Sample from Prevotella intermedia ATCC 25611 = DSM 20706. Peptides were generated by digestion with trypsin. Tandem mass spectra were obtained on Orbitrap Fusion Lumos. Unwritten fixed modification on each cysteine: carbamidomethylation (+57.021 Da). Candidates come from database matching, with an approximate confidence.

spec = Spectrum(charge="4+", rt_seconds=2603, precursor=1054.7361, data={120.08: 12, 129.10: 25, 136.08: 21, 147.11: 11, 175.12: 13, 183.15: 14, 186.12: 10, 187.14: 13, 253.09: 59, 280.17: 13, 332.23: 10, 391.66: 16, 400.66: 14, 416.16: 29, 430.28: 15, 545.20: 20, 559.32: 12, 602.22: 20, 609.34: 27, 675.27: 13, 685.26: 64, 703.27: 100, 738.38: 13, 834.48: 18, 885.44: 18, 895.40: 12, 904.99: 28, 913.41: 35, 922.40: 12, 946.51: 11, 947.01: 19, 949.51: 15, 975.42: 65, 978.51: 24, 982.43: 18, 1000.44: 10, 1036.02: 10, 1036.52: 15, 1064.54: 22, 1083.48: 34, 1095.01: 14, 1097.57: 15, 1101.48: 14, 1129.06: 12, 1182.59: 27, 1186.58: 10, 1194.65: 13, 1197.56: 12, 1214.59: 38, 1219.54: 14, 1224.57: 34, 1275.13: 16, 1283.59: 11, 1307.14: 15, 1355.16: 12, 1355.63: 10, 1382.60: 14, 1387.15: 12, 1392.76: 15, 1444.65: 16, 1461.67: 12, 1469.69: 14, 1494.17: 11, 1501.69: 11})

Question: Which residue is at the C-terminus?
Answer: That is lysine (K).

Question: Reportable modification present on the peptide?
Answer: Affirmative: oxidation on M21.

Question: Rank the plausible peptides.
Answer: DHYEGTPLSTLNDCGQGNWDM[+15.9949]PYRPTPLVFEYNGKK [99%]

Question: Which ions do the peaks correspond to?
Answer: 120.08 is imm(F), 129.10 is y1-H2O+, 136.08 is imm(Y), 147.11 is y1+, 186.12 is int(GK), 253.09 is b2+, 332.23 is y3+, 391.66 is b7-H2O++, 400.66 is b7++, 416.16 is b3+, 545.20 is b4+, 602.22 is b5+, 609.34 is y5+, 675.27 is a6+, 685.26 is b6-H2O+, 703.27 is b6+, 738.38 is y6+, 885.44 is y7+, 895.40 is b8-H2O+, 904.99 is y15++, 913.41 is b8+, 946.51 is y16-CH4SO++, 947.01 is y16-CH4SO++ M+1, 978.51 is y16++, 982.43 is b9-H2O+, 1000.44 is b9+, 1036.02 is y17++, 1036.52 is y17++ M+1, 1083.48 is b10-H2O+, 1101.48 is b10+, 1129.06 is y18++, 1194.65 is y10+, 1275.13 is y22-CH4SO++, 1307.14 is y22++, 1355.16 is y23-CH4SO++, 1387.15 is y23++, 1392.76 is y12+, 1444.65 is y24++, 1469.69 is y25-CH4SO++, 1501.69 is y25++

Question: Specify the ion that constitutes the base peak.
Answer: At m/z 703.27 the ion is b6+, which denotes the first 6 residues (DHYEGT), charge 1+.

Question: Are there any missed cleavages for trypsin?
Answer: 1, after K35.

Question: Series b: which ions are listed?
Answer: b2, b3, b4, b5, b6, b7, b8, b9 and b10.

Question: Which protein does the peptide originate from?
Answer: Dipeptidase (CTM62_11175, A0A2G9IDE7), residues 302 to 337 (shared; other genes: 11).